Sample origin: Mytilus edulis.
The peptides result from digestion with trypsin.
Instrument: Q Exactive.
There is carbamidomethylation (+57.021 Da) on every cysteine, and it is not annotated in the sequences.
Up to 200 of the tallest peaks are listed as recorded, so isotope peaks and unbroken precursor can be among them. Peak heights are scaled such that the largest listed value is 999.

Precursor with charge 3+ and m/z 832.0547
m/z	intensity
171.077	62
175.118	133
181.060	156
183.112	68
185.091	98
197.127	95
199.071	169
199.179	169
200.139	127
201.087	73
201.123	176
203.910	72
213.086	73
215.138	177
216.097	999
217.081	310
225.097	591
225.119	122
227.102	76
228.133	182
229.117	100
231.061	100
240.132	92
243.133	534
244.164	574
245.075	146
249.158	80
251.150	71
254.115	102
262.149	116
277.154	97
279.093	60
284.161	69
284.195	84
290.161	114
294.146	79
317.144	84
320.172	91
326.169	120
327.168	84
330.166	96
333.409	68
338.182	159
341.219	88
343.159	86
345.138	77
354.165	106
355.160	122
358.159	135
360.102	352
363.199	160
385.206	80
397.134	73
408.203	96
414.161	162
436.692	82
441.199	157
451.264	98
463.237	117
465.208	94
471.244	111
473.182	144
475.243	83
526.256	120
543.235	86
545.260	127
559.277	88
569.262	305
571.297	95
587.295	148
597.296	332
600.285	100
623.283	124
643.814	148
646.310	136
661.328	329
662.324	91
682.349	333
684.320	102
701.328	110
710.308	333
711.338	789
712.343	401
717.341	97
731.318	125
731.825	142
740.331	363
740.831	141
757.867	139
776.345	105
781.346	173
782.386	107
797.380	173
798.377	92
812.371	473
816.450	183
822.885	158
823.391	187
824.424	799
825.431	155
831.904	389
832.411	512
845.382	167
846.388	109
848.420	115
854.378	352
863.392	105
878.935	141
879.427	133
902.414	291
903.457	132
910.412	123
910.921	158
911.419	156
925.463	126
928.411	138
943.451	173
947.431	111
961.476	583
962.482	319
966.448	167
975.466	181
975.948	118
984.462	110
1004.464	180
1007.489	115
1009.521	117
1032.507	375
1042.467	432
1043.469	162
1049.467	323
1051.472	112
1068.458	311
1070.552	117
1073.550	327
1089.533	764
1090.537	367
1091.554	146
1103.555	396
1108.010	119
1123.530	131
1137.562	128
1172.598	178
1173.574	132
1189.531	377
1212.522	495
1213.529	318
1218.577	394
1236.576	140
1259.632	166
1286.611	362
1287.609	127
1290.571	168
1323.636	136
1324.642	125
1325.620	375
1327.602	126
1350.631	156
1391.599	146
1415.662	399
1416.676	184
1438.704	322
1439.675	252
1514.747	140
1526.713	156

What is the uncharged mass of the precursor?
2493.142 Da, i.e. (m/z − 1.00728) × 3.

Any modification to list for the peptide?
Yes, the peptide has oxidation on M12.

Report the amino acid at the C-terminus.
The residue is arginine (R).

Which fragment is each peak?
175.118 is y1; 262.149 is y2; 363.199 is y3; 526.256 is y4; 597.296 is y5; 711.338 is y6; 824.424 is y7; 961.476 is y8; 1032.507 is y9; 1089.533 is y10; 1236.576 is y11; 1350.631 is y12; 740.331 is y13(2+); 854.378 is y15(2+); 910.921 is y16(2+); 975.466 is y17(2+); 216.097 is b2; 317.144 is b3; 545.260 is b5; 943.451 is y8-H2O; 1218.577 is y11-H2O; 1286.611 is y12-CH4SO; 1415.662 is y13-CH4SO; 731.318 is y13-H2O(2+); 731.825 is y13-NH3(2+); 781.346 is y14-NH3(2+); 845.382 is y15-H2O(2+); 878.935 is y16-CH4SO(2+); 902.414 is y16-NH3(2+); 966.448 is y17-H2O(2+); 199.071 is b2-NH3; 414.161 is b4-H2O; 975.948 is b18-H2O(2+); 1108.010 is b20-H2O(2+); 330.166 is internal TDL; 343.159 is internal VEN; 345.138 is internal QTD; 358.159 is internal DLE; 471.244 is internal DLEL; 712.343 is y6 isotope; 740.831 is y13(2+) isotope; 825.431 is y7 isotope; 911.419 is y16(2+) isotope; 962.482 is y8 isotope; 1090.537 is y10 isotope; 1287.609 is y12-CH4SO isotope; 1416.676 is y13-CH4SO isotope

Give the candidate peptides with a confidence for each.
SQTDLELEVENM(+15.99)GAHLNAYTSR
Certainty: confident

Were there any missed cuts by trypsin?
No.

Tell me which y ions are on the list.
y1, y2, y3, y4, y5, y6, y7, y8, y9, y10, y11, y12, y13, y15, y16 and y17.

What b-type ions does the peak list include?
b2, b3 and b5.

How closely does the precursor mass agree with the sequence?
The expected m/z is 832.0553, making the error -0.8 ppm.